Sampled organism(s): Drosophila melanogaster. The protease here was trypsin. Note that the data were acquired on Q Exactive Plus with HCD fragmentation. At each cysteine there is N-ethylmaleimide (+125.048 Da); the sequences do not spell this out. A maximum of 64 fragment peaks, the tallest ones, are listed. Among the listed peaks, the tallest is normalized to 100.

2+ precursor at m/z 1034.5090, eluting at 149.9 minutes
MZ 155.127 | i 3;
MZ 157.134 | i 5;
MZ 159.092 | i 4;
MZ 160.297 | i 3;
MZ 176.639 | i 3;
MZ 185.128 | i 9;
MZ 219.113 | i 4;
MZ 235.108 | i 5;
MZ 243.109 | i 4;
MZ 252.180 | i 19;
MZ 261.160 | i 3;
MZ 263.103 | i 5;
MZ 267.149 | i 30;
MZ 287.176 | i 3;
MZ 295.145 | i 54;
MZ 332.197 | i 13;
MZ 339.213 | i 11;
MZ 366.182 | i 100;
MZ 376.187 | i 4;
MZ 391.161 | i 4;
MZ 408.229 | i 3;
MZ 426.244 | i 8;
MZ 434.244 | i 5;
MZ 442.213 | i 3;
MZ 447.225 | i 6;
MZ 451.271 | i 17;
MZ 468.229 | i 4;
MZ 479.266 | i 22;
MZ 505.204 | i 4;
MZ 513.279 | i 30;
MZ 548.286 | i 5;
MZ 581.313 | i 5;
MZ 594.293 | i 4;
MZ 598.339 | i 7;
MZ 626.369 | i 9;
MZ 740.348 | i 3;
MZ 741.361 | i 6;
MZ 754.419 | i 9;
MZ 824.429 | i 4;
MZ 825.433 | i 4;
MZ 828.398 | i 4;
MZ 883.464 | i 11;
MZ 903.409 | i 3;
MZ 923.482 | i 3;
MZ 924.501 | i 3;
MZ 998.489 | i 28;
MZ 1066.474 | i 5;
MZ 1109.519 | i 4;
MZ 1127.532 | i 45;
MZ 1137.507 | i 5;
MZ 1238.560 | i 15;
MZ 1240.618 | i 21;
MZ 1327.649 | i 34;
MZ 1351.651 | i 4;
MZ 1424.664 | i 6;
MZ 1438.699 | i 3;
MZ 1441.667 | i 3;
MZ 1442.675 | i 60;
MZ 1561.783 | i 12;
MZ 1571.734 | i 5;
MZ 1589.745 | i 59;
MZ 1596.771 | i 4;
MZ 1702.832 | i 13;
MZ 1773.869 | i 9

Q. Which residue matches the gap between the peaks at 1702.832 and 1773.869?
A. The two peaks differ by 71.037; this matches alanine (A), residue mass 71.037.

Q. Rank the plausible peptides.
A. FFALFDSLEDEQISSSPK[Label:13C(6)15N(2)]
Est. probability: 99%

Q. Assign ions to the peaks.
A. 155.13 -> y1; 157.13 -> internal-AL-CO; 185.13 -> internal-AL; 219.11 -> internal-FA; 235.11 -> internal-FD-CO; 252.18 -> y2; 261.16 -> internal-LF; 263.10 -> internal-FD; 267.15 -> a2; 295.15 -> b2; 332.20 -> internal-FAL; 339.21 -> y3; 366.18 -> b3; 376.19 -> internal-LFD; 408.23 -> y4-H2O; 426.24 -> y4; 447.23 -> internal-ALFD; 451.27 -> a4; 479.27 -> b4; 513.28 -> y5; 741.36 -> b6; 754.42 -> y7; 828.40 -> b7; 883.46 -> y8; 998.49 -> y9; 1109.52 -> y10-H2O; 1127.53 -> y10; 1240.62 -> y11; 1327.65 -> y12; 1571.73 -> y14-H2O; 1589.75 -> y14; 1702.83 -> y15; 1773.87 -> y16

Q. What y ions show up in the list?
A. y1, y2, y3, y4, y5, y7, y8, y9, y10, y11, y12, y14, y15 and y16.